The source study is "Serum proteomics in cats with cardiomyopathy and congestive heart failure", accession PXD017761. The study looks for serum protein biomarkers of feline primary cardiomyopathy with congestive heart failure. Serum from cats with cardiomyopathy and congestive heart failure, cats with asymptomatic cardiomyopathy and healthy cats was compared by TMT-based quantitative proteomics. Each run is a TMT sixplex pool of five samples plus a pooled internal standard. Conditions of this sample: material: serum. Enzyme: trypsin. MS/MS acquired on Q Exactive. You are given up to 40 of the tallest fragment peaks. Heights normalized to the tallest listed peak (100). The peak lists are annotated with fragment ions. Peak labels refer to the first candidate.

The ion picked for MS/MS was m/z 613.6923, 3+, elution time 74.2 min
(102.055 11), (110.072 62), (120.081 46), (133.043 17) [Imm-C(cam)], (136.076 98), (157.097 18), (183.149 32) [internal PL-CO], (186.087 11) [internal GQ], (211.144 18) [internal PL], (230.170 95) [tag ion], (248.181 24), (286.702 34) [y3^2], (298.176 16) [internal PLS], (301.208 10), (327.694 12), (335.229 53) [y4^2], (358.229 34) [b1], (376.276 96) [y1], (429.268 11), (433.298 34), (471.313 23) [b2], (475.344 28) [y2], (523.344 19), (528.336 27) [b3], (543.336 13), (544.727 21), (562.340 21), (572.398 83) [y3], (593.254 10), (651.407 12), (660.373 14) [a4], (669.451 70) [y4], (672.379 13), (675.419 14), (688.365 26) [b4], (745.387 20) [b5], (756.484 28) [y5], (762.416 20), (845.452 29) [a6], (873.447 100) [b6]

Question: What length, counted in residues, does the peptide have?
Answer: Length: 13 residues.

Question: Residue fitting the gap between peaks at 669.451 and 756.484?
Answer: The separation is 87.033, consistent with serine (S) at residue mass 87.032.

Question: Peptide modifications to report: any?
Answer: Yes, it bears a TMT 6/10/11-plex tag on the N-terminus, carbamidomethylation on C4 and a TMT 6/10/11-plex tag on K13.

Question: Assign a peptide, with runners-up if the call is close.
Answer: [+229.1629]-QLGC[+57.0215]GQPLSPPVK[+229.1629]
Confidence: 99%